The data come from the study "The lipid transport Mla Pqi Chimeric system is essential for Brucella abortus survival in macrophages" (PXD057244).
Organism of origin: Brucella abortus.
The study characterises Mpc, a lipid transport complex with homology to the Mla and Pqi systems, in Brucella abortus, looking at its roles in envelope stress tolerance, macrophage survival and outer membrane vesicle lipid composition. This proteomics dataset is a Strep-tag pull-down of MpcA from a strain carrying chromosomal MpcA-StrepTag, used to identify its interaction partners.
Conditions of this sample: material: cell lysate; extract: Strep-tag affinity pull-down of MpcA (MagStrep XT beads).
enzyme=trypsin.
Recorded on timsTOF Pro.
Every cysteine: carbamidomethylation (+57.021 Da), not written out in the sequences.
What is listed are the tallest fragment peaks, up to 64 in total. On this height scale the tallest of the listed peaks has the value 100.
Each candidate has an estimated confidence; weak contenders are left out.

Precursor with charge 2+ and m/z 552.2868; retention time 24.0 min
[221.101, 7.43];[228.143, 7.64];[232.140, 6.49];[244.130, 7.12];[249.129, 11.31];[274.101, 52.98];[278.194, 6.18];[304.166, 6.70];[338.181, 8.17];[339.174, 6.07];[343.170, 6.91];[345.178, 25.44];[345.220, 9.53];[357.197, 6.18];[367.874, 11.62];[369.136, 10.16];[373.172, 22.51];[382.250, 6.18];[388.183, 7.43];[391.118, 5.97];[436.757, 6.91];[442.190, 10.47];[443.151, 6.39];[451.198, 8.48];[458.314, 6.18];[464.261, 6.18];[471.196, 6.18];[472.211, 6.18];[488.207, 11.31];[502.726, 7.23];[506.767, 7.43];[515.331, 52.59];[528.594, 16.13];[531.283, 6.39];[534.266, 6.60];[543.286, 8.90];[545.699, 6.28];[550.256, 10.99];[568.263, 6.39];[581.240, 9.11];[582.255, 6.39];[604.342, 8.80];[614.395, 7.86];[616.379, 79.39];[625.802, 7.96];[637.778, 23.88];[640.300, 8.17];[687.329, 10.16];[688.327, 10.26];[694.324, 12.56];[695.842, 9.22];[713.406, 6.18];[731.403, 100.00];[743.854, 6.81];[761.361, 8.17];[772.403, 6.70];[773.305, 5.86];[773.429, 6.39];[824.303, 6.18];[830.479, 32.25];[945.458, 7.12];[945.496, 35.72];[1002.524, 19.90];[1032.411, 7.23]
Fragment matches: 232.14 [y2 +GR]; 345.22 [y3 +I]; 458.31 [y4 +L]; 515.33 [y5 +G]; 616.38 [y6 +T]; 731.40 [y7 +D]; 830.48 [y8 +V]; 945.50 [y9 +D]; 1002.52 [y10 +G]; 274.10 [b3 +TGD]; 373.17 [b4 +V]; 488.21 [b5 +D]; 713.41 [y7-H2O]; 357.20 [y7-H2O 2+]; 345.18 [a4]; 543.29 [parent-H2O 2+]
ID: TGDVDTGLIGR
Est. probability: 0.99
Elemental formula: C45H78N14O18; Backbone bonds with an ion: 9 of 10; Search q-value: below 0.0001; Protein: Biotin carboxylase (BruAb1_0018, Q57FZ4); Protein's organism: Brucella abortus